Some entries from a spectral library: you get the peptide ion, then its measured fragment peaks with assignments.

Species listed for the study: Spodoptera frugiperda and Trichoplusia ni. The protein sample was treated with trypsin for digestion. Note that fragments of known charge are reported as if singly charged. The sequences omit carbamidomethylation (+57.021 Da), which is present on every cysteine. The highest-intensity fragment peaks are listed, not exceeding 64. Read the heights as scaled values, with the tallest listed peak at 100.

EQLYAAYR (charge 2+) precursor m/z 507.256
110.072 88
120.081 32
129.066 58
129.102 42
130.086 40
133.043 13
136.076 100 imm. Y
141.102 9
143.118 8
147.076 13
147.113 47
158.092 15 y1-NH3
175.119 78 y1
183.149 6
185.165 14
195.075 6
197.129 7
201.123 8
207.112 9
212.103 12
213.160 6
218.151 6
221.104 6
223.071 7
235.107 10
239.114 16
240.098 48 b2-H2O
241.082 8 b2-NH3
244.165 8
249.098 11
249.160 9
258.108 20 b2
260.197 17
262.152 13
267.109 28
288.203 12
302.085 18
319.111 46
321.155 17 y2-NH3
322.190 6
325.187 8
338.182 9 y2
348.193 6 int(LYA)
353.182 16 b3-H2O
389.115 7
392.194 9 y3-NH3
402.212 8
409.220 23 y3
419.240 55
430.302 9
480.257 58 y4
489.242 10
560.276 6
579.269 26
643.242 11
643.319 54 y5
666.302 18
719.398 7
728.335 10
749.419 7
756.401 39 y6
774.436 7
802.404 8
809.443 6
Est. probability: 99%

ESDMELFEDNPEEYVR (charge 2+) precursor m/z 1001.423
110.071 5
120.081 14 imm. F
129.102 5
136.076 6 imm. Y
147.113 4
169.097 4
171.076 6
175.119 35 y1
181.061 7
197.128 4
199.071 7 b2-H2O
215.139 13 int(EL-CO)
217.081 4 b2
219.080 10 int(DM-CO)
225.123 4 int(EL-H2O)
233.164 5 int(LF-CO)
243.134 10 int(EL)
247.075 10 int(DM)
261.090 31 int(ME)
261.160 4 int(LF)
268.093 5
274.187 10 y2
277.118 7 int(FE)
283.138 9
296.087 9
314.098 37 b3-H2O
332.108 47 b3
354.175 7
356.143 7 int(PEE)
358.162 4
369.140 40
374.173 9 int(MEL)
376.117 15 int(DME)
387.150 8
400.171 4
416.131 8
427.128 4
437.251 23 y3
443.141 4
445.139 14 b4-H2O
463.149 11 b4
516.194 4
566.293 18 y4
574.177 13 b5-H2O
576.236 4
592.189 9 b5
627.755 5
670.302 4
687.262 5 b6-H2O
695.340 4 y5
705.277 5 b6
775.370 6
792.387 54 y6
889.405 11 y7-NH3
906.431 71 y7
1021.458 44 y8
1132.486 11 y9-H2O
1150.499 63 y9
1280.550 4 y10-NH3
1297.568 100 y10
1410.652 54 y11
1471.718 4
1521.694 5 y12-H2O
1539.697 20 y12
Est. probability: 99%

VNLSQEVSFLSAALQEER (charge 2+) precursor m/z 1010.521
120.081 9 imm. F
129.103 3
133.086 7
136.076 4
169.097 4
175.119 27 y1
183.113 3 int(LS-H2O)
197.092 7 b2-NH3
200.139 7 int(NL-CO)
201.123 7 int(LS)
214.119 60 b2
216.098 12 int(SQ)
228.134 10 int(NL)
235.108 4 int(SF)
240.098 4 int(QE-H2O)
258.109 10 int(QE)
280.129 4
282.181 4
295.144 6
297.155 7 int(NLS-H2O)
298.138 5
304.161 18 y2
315.164 6 int(NLS)
323.140 11
327.202 15 b3
339.166 4 int(QEV-H2O)
345.140 13 int(SQE)
351.133 4
357.176 8 int(QEV)
369.213 4
379.197 4
396.224 4 b4-H2O
397.209 4 b4-NH3
414.236 5 b4
426.197 5
433.206 9 y3
444.208 8 int(SQEV)
458.225 4 int(LSQE)
543.287 3
555.243 4
561.265 10 y4
572.265 8
626.315 3
653.330 4 b6-H2O
654.314 5 b6-NH3
671.338 9 b6
674.347 16 y5
745.385 18 y6
770.407 4 b7
816.424 21 y7
903.454 53 y8
1016.537 40 y9
1163.606 33 y10
1215.620 7
1232.622 7 y11-H2O
1250.638 100 y11
1259.646 4
1349.707 46 y12
1478.749 31 y13
1589.788 5 y14-NH3
1606.803 14 y14
1693.833 16 y15
1695.852 4
2001.230 5
Est. probability: 99%

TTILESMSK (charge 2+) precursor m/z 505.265
112.076 17
112.112 4
120.081 3
129.102 25 y1-H2O
130.087 100 y1-NH3
140.071 3
141.066 6
147.113 18 y1
157.097 40
159.077 9
169.134 3
175.108 87 a2
185.092 41 b2-H2O
187.144 29 int(TI-CO)
191.085 4 int(SM-CO)
197.129 4 int(TI-H2O)
198.123 3
199.071 3 int(ES-H2O)
199.108 2
199.181 21 int(IL-CO)
203.103 57 b2
215.139 12 int(TI)
216.134 15 y2-H2O
217.082 4 int(ES)
219.080 6 int(SM)
226.155 16
227.176 16 int(IL)
234.145 52 y2
243.134 14 int(LE)
254.150 7
263.139 8
288.102 2 int(SMS-H2O)
298.176 26 b3-H2O
306.111 5 int(SMS)
312.103 2
312.156 12 int(LES-H2O)
316.187 4 b3
330.112 7 int(ESM-H2O)
330.166 24 int(LES)
348.122 3 int(ESM)
356.218 5 int(ILE)
365.186 24 y3
385.207 3
415.201 4
417.141 3
425.239 5
434.207 6 y4-H2O
435.156 3 int(ESMS)
443.195 5
443.251 7 int(ILES)
452.218 59 y4
461.206 4 int(LESM)
498.292 4
530.225 2
545.240 2
563.249 18 y5-H2O
581.260 52 y5
676.334 6 y6-H2O
693.341 2
694.344 100 y6
789.412 4 y7-H2O
807.428 55 y7
908.474 6 y8
947.489 5
Est. probability: 99%

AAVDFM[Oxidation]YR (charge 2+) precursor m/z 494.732
110.072 39
115.087 48 a2
116.017 5
120.081 19 imm. F
127.087 8
129.102 65
130.086 10
133.043 7
136.076 43 imm. Y
141.102 11
143.082 33 b2
143.118 19
147.113 14
155.082 9
157.097 24
158.092 6 y1-NH3
159.113 37
169.097 14
171.113 9
175.119 37 y1
186.124 24
187.108 26
197.129 8
199.181 11
201.123 13
214.119 7
215.103 7
215.138 5
223.156 7
226.119 5
227.176 5
230.080 10
251.150 9
258.145 5
271.140 38
321.154 7 y2-NH3
338.182 8 y2
379.185 5
414.247 6
485.216 5 y3
511.300 100
521.218 9
532.264 5
554.305 5
561.315 8
568.288 44 y4-CH4SO
610.367 7
625.341 10
632.286 17 y4
634.301 9
683.314 63 y5-CH4SO
704.340 9
724.410 22
747.312 34 y5
759.429 5
763.390 10
782.384 32 y6-CH4SO
795.449 14
846.377 8 y6
896.499 7
993.550 9
1020.548 6
1050.566 6
1147.624 5
Est. probability: 99%